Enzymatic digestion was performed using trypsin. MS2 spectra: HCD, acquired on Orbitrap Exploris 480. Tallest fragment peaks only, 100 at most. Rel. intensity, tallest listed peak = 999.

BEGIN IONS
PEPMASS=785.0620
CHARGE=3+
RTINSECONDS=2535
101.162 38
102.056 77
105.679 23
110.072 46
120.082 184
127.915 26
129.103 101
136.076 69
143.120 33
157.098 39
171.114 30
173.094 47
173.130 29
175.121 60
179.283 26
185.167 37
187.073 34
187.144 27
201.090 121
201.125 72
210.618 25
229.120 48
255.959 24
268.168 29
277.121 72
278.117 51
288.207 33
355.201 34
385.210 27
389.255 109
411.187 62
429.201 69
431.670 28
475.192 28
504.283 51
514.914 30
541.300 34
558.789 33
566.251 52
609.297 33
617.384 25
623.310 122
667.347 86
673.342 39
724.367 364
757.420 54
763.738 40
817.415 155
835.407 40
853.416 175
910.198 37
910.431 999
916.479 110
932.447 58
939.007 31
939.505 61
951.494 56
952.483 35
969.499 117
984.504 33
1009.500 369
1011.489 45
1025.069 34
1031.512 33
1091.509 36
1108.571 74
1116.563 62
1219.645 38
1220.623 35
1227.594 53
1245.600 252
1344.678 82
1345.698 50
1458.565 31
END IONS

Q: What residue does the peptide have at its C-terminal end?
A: R, that is, arginine.

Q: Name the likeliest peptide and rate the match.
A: EALDPEKSVFEVVGEGYDTIR
Certainty: almost certain
Close rivals: n/a

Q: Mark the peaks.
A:
102.056 → a1
120.082 → immonium F
129.103 → internal-VG-CO
136.076 → immonium Y
157.098 → internal-VG
173.094 → a2
175.121 → y1
187.073 → internal-GE
201.090 → b2
201.125 → internal-LD-CO
229.120 → internal-LD
277.121 → internal-FE
288.207 → y2
355.201 → internal-PEK
385.210 → internal-EVVG
389.255 → y3
411.187 → b4-H2O
429.201 → b4
504.283 → y4
541.300 → internal-PEKSV
558.789 → b10++
623.310 → b11++
667.347 → y5
724.367 → y6
835.407 → y7-H2O
853.416 → y7
910.431 → y8
951.494 → b9-H2O
952.483 → b9-NH3
969.499 → b9
1009.500 → y9
1011.489 → y18-H2O++
1108.571 → y10
1116.563 → b10
1227.594 → b11-H2O
1245.600 → b11
1344.678 → b12

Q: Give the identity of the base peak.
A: m/z 910.431 is due to y8, that is, the last 8 residues (GEGYDTIR), charge 1+.

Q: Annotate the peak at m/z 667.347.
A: The ion y5 accounts for m/z 667.347: the last 5 residues (YDTIR), charge 1+.